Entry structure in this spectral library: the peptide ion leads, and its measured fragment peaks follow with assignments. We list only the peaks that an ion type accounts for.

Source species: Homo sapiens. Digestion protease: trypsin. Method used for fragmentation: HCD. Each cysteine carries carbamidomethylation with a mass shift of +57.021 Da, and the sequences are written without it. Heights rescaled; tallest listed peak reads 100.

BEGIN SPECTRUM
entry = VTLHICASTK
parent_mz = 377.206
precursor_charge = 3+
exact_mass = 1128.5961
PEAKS
110.071 <40> [imm(H)]
129.102 <42> [y1-H2O]
130.086 <22> [y1-NH3]
147.112 <34> [y1]
173.128 <13> [a2]
183.112 <5> [b2-H2O]
187.144 <33> [int. TL-CO]
201.123 <14> [b2]
215.139 <7> [int. TL]
223.154 <11> [int. LH-CO]
248.161 <8> [y2]
251.149 <22> [int. LH]
334.187 <4> [int. TLH-H2O]
335.192 <7> [y3]
352.197 <20> [int. TLH]
399.700 <4> [y7-H2O 2+]
406.228 <7> [y4]
408.704 <100> [y7 2+]
465.241 <14> [y8 2+]
515.770 <28> [y9 2+]
566.258 <27> [y5]
679.342 <46> [y6]
816.402 <22> [y7]
END SPECTRUM
Chance of being right: 99%